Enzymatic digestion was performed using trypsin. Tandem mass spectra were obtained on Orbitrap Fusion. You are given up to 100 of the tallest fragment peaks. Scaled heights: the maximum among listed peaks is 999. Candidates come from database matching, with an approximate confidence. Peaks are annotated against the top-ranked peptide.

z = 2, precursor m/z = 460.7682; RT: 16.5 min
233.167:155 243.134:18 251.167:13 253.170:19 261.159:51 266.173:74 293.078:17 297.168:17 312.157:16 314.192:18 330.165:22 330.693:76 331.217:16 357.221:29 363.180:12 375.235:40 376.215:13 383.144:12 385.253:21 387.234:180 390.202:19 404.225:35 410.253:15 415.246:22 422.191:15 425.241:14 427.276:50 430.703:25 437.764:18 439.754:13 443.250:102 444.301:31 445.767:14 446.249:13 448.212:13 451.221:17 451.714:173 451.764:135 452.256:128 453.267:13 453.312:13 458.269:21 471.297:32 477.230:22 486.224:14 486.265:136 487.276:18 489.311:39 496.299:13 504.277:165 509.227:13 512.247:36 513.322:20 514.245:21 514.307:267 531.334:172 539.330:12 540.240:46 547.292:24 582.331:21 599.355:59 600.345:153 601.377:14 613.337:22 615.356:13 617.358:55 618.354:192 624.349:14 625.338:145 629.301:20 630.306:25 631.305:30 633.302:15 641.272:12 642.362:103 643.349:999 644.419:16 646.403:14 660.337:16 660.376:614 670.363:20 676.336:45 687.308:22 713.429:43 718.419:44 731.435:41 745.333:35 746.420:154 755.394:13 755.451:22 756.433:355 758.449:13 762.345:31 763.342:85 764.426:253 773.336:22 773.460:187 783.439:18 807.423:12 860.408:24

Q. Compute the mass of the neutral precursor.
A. In daltons, 919.522, from (m/z − 1.00728) × 2.

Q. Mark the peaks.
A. a2 233.167, IE internal 243.134, b2 261.159, y4^2+ 266.173, IES-18 internal 312.157, y2-17 314.192, IES internal 330.165, y5^2+ 330.693, y2 331.217, SLR internal 357.221, y6^2+ 387.234, b3 390.202, y3-17 427.276, IESL internal 443.250, y3 444.301, prec-18^2+ 451.764, prec-17^2+ 452.256, b4 477.230, ESLR internal 486.265, y4-18 513.322, y4-17 514.307, y4 531.334, y5-18 642.362, y5-17 643.349, y5 660.376, a6 718.419, b6 746.420, y6-18 755.451, y6-17 756.433, y6 773.460

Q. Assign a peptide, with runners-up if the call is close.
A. FIESLRR
Match confidence: confident

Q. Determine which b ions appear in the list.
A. b2, b3, b4 and b6.

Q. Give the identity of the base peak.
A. The ion observed at m/z 643.349 is y5-17. It represents the last 5 residues (ESLRR), charge 1+ after loss of ammonia.

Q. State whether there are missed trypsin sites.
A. The count is 1, after R6.

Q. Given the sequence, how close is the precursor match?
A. Calculated m/z 460.7693 implies an error of -2.3 ppm.